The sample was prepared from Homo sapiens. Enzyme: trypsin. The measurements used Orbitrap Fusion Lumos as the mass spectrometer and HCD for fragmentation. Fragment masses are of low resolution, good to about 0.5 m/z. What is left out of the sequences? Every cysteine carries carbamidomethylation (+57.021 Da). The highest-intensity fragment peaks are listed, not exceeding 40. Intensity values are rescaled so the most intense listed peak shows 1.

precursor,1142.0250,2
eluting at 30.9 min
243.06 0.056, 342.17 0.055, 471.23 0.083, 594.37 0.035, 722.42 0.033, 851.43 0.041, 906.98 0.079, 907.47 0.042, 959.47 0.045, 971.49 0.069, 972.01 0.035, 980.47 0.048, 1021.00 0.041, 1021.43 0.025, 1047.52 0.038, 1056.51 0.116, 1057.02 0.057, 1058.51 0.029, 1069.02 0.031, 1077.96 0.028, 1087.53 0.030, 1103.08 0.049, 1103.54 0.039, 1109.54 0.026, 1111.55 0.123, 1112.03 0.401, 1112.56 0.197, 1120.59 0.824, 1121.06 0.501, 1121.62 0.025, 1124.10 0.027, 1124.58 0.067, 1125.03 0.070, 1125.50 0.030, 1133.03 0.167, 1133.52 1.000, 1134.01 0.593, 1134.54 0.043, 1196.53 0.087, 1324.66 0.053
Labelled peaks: 594.37 -> y6 | 722.42 -> y7 | 851.43 -> y8 | 980.47 -> y9 | 1109.54 -> y10 | 1196.53 -> y11 | 1324.66 -> y12 | 906.98 -> y16^2 | 971.49 -> y17^2 | 1021.00 -> y18^2 | 1056.51 -> y19^2 | 243.06 -> b2 | 342.17 -> b3 | 471.23 -> b4 | 959.47 -> b8 | 1087.53 -> b9 | 1069.02 -> b19^2 | 1047.52 -> y19-H2O^2 | 1133.52 -> precursor-H2O^2 | 1134.01 -> precursor-NH3^2
Top hit: [+43.0058]-QAVEMKNDKSEEEQSSSSVK - 85%
Molecular formula: C90H151N27O40S
Calculated monoisotopic mass: 2282.0332 Da
Bonds covered: 12 of 19
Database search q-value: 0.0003
Source protein: Heterogeneous nuclear ribonucleoproteins C1/C2 (HNRNPC, P07910)
Species: Homo sapiens